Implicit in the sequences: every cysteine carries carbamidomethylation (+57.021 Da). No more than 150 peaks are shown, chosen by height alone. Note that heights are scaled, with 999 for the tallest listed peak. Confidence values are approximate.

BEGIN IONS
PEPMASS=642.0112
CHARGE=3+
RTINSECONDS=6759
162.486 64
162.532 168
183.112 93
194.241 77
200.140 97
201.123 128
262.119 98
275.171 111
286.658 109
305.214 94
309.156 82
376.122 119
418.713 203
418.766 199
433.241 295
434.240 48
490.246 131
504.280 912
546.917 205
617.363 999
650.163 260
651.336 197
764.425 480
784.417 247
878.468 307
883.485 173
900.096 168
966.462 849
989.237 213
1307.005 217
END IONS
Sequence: AKEVNLEVYNFLASAGAK (99%)
Modified residues: none
Monoisotopic mass: 1923.0102 Da
Explained intensity: 54%
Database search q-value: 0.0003
Observed mass: 1923.012 Da
Residues whose order the peaks leave open: A1-K2, E3-E7, S14-A15, G16-K18
Peak identities:
y3 275.171
y5 433.241
y6 504.280
y7 617.363
y8 764.425
y9 878.468
b2 200.140
b7 784.417
b8 883.485
y2-NH3 201.123
b2-NH3 183.112
int(NF) 262.119
y5 iso1 434.240

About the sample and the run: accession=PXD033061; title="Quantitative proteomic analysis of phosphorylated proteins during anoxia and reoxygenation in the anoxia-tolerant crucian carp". In terms of species, the sample is from Carassius carassius. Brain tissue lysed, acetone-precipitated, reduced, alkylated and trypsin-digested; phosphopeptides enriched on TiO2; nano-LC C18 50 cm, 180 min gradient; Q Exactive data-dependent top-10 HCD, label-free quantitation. Conditions of this sample: material: brain; extract: phosphopeptides (TiO2 enrichment). Protein cleavage by trypsin. MS instrument: Q Exactive.